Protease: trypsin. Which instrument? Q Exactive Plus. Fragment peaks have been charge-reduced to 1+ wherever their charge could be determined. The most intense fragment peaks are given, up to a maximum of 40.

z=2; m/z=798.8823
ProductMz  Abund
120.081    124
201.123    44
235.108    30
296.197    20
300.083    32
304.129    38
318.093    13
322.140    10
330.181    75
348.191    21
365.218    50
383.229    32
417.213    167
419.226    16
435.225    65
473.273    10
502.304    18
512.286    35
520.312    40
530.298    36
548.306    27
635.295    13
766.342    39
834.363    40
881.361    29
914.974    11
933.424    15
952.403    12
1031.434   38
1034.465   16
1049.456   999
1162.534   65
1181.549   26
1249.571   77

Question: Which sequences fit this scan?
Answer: LSFSLPADMTDQSGK
Certainty: very high, 99%

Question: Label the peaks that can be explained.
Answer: y4 (419.226), y6 (635.295), y7 (766.342), y8 (881.361), y9 (952.403), y10 (1049.456), y11 (1162.534), y12 (1249.571), b2 (201.123), b3 (348.191), b4 (435.225), b5 (548.306), y10-H2O (1031.434), b3-H2O (330.181), b4-H2O (417.213), b5-H2O (530.298), a5 (520.312), internal-SF (235.108), internal-SFS-H2O (304.129), internal-SFS (322.140), imm F (120.081)